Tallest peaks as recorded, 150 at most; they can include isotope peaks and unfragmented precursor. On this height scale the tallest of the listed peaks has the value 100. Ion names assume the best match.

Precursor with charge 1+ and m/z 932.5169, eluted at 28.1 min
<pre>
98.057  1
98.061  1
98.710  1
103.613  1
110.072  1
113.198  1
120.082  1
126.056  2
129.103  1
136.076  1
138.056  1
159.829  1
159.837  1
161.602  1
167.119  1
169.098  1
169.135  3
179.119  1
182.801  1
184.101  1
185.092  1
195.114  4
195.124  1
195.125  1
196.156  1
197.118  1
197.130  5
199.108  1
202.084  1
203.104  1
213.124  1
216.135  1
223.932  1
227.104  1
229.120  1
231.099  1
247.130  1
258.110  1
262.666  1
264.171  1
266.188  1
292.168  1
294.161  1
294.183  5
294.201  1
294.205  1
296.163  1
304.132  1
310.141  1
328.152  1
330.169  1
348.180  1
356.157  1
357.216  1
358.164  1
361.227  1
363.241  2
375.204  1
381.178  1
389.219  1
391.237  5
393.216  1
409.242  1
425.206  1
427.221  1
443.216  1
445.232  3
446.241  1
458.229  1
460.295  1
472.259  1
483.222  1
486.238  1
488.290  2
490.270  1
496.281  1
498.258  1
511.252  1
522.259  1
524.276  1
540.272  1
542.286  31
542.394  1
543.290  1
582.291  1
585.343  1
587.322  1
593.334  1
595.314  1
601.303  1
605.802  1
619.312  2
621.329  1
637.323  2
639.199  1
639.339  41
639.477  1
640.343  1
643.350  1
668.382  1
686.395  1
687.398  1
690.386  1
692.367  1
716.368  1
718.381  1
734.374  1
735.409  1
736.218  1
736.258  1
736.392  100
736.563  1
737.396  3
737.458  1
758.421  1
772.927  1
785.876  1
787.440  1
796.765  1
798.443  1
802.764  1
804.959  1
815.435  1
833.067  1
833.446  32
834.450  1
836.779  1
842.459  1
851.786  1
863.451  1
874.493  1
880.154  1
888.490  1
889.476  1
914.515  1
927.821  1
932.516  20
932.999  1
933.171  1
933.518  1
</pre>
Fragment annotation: 247.13 -> y2; 348.18 -> y3; 445.23 -> y4; 542.29 -> y5; 639.34 -> y6; 736.39 -> y7; 833.45 -> y8; 197.13 -> b2; 294.18 -> b3; 391.24 -> b4; 488.29 -> b5; 585.34 -> b6; 686.40 -> b7; 815.44 -> b8; 229.12 -> y2-H2O; 330.17 -> y3-H2O; 427.22 -> y4-H2O; 524.28 -> y5-H2O; 621.33 -> y6-H2O; 718.38 -> y7-H2O; 668.38 -> b7-H2O; 169.14 -> a2; 266.19 -> a3; 363.24 -> a4; 460.30 -> a5; 787.44 -> a8; 932.52 -> precursor; 167.12 -> internal-PP-CO; 195.11 -> internal-PP; 199.11 -> internal-PT; 203.10 -> internal-TE-CO; 231.10 -> internal-TE; 292.17 -> internal-PPP; 296.16 -> internal-PPT; 310.14 -> internal-PTE-H2O; 328.15 -> internal-PTE; 389.22 -> internal-PPPP; 393.22 -> internal-PPPT; 425.21 -> internal-PPTE; 490.27 -> internal-PPPPT; 522.26 -> internal-PPPTE; 587.32 -> internal-PPPPPT; 619.31 -> internal-PPPPTE; 543.29 -> y5 isotope; 640.34 -> y6 isotope; 687.40 -> b7 isotope; 737.40 -> y7 isotope; 834.45 -> y8 isotope; 933.52 -> precursor isotope
Peptide matches:
#1 VPPPPPTEV | 99%
Modified residues: none
Calculated monoisotopic mass: 931.5015 Da
Precursor mass error: +8.7 ppm
Matched intensity: 93%
Bonds covered: 8 of 8
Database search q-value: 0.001
From protein: Ecto-NOX disulfide-thiol exchanger 1 (ENOX1, Q8TC92)
Protein's organism: Homo sapiens
Measured neutral mass: 931.510 Da

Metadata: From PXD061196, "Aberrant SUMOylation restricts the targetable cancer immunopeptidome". Derived from Homo sapiens. Conditions of this sample: strain: Karpas-1106P; material: cells (cell line); health: primary mediastinal large B-cell lymphoma; extract: HLA class-I bound peptides (W6/32 immunopurification). Digestion enzyme: none used. Measured on Q Exactive (HCD).